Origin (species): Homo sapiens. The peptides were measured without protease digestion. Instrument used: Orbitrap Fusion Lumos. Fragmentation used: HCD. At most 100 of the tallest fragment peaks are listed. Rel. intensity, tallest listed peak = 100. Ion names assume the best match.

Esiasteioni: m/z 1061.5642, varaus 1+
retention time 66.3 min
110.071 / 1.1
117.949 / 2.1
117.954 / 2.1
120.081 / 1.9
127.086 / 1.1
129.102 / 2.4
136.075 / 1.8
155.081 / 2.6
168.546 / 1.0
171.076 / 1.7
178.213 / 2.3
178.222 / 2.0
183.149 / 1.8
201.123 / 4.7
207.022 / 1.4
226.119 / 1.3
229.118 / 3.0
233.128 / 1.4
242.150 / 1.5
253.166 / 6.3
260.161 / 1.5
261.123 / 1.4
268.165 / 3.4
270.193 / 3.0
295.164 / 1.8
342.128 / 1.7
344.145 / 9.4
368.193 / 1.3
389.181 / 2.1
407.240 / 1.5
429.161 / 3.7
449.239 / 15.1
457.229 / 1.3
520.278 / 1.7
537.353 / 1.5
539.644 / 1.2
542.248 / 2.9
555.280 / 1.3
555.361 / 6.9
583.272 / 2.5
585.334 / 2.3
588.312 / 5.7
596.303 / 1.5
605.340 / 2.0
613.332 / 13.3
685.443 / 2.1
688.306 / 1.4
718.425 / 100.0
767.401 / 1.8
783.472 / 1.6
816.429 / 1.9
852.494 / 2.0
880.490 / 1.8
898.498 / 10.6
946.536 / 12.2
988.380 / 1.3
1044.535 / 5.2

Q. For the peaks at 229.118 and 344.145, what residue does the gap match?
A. Observed 115.027, residue mass 115.027, matched to aspartate (D).

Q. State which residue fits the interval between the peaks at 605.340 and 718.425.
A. Observed 113.085, residue mass 113.084, matched to leucine or isoleucine (L/I).

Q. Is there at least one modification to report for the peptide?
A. Negative.

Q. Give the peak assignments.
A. 718.425 -> y6; 449.239 -> y4; 613.332 -> b5; 946.536 -> y8; 344.145 -> b3; 588.312 -> y5-NH3; 1044.535 -> parent-NH3; 201.123 -> a2; 268.165 -> internal-PGL; 270.193 -> internal-IR; 229.118 -> b2; 155.081 -> internal-PG; 585.334 -> a5; 852.494 -> a8; 605.340 -> y5; 816.429 -> y7-NH3; 136.075 -> imm. Y; 295.164 -> y2; 880.490 -> b8; 767.401 -> b7; 596.303 -> b5-NH3; 457.229 -> b4; 127.086 -> internal-PG-CO

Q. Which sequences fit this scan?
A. DIDIRPGLY
Confidence: confident
Other possibilities: -

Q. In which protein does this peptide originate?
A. Actin-like protein 6A (ACTL6A, O96019), residues 337 to 345; number of other genes with the same peptide: 1.